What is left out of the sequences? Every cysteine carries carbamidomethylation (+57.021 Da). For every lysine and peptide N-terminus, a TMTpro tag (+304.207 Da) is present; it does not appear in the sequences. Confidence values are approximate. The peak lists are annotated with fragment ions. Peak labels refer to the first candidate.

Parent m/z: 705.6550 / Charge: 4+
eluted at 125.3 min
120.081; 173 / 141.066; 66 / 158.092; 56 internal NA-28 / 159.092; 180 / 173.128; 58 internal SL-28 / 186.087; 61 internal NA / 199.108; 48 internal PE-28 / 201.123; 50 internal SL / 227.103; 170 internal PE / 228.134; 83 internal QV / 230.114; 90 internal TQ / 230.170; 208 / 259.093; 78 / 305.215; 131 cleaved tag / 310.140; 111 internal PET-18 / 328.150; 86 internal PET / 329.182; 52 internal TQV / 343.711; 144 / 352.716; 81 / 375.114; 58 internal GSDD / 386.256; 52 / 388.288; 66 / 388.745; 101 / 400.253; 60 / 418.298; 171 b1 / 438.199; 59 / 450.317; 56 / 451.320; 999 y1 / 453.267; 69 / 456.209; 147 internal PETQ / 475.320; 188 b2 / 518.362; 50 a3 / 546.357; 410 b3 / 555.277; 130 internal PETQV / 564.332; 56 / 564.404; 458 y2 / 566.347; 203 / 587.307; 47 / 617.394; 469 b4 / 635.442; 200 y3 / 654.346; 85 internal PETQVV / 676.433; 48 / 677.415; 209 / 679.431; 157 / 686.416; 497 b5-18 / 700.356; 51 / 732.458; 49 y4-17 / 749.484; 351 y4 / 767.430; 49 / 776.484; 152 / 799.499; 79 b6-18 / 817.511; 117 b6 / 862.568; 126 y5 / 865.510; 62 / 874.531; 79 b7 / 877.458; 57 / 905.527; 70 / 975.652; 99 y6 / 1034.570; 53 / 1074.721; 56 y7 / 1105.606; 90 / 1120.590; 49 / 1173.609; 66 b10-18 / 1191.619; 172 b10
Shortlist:
1. LGAASLGSDDPETQVVLINAIK, probability 99%
Molecular formula: C112[13C]14H213N27[15N]4O40
Precursor error: -1.0 ppm
Share of listed intensity explained: 69%
Bond coverage: 14 of 21
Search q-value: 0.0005
Source protein: Talin-2 (TLN2, Q9Y4G6)
Protein positions: 2065-2086
Neutral mass: 2818.591 Da
Stretches of unproven order: S5-L6, S8-D10, P11-V15

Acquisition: The sample derives from Homo sapiens. Protease: trypsin. The measurements used Orbitrap Exploris 480 as the mass spectrometer and HCD for fragmentation.